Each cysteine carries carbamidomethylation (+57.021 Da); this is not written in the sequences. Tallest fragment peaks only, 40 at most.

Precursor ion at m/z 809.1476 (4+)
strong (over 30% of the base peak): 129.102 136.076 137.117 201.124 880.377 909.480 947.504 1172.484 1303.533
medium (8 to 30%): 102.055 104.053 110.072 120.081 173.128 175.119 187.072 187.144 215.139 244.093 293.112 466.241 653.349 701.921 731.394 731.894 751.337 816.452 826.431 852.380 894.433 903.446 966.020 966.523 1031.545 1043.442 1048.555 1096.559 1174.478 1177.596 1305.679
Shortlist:
  RTGYESGEYEMLGEGLGVKETPQQKYQR, 99%
Modified residues: none; Calculated monoisotopic mass: 3232.5459 Da; Error: +4.8 ppm; Intensity explained: 71%; Bond coverage: 14 of 27; Protein: Dynactin subunit 2 (DCTN2, Q13561)
Fragment assignments: imm(E) (102.055), imm(M) (104.053), imm(Y) (136.076), y(1) (175.119), internal GE (187.072), internal GEG (244.093), internal YE (293.112), y(3) (466.241), y(10)^2 (653.349), y(12)^2 (731.394), y(12)^2 isotope (731.894), b(7) (751.337), y(14)^2 (816.452), a(8) (852.380), b(8) (880.377), y(16)^2 (909.480), y(7) (947.504), y(17)^2 (966.020), y(17)^2 isotope (966.523), y(18)^2 (1031.545), b(9) (1043.442), y(8) (1048.555), b(10) (1172.484), y(9) (1177.596), b(11) (1303.533), y(10) (1305.679)

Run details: The biological material was derived from Homo sapiens. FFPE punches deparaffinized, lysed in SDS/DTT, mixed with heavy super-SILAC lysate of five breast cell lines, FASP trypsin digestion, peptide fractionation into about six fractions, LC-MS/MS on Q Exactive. Proteolysis was carried out with trypsin. Fragmentation type: HCD.